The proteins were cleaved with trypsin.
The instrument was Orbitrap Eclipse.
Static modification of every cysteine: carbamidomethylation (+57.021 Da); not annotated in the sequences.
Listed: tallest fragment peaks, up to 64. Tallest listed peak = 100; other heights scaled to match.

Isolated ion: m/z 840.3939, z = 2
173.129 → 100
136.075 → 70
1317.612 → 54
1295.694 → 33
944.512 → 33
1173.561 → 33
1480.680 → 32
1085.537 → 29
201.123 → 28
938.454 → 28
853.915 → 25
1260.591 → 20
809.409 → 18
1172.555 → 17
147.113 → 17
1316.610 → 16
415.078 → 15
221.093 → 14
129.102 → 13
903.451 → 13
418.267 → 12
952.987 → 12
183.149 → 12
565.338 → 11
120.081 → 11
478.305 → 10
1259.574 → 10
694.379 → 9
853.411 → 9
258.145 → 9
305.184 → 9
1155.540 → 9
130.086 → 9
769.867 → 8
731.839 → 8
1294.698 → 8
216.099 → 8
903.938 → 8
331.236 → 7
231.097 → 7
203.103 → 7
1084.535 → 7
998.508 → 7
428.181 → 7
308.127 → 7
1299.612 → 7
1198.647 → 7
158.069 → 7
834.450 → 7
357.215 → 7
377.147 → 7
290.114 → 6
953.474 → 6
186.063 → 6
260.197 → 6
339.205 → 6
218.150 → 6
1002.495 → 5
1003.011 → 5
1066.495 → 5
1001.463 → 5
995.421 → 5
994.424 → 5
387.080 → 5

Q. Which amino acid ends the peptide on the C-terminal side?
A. Lysine (K)

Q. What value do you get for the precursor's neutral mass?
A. That works out to 1678.773 Da: (m/z − 1.00728) × 2.

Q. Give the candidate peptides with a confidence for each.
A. SIYGSSFEDESFALK [99%]

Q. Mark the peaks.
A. 120.08 F immonium | 129.10 y1-18 | 130.09 y1-17 | 136.08 Y immonium | 147.11 y1 | 173.13 a2 | 201.12 b2 | 260.20 y2 | 290.11 internal YGS-18 | 308.13 internal YGS | 331.24 y3 | 478.31 y4 | 565.34 y5 | 694.38 y6 | 809.41 y7 | 938.45 y8 | 1172.56 y10 | 1316.61 y12

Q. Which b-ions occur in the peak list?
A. b2.

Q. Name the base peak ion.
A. The ion a2 gives the peak at m/z 173.129; it corresponds to the first 2 residues (SI), charge 1+, minus CO.

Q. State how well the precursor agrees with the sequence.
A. The calculated value is m/z 840.3936, and the resulting error is +0.4 ppm.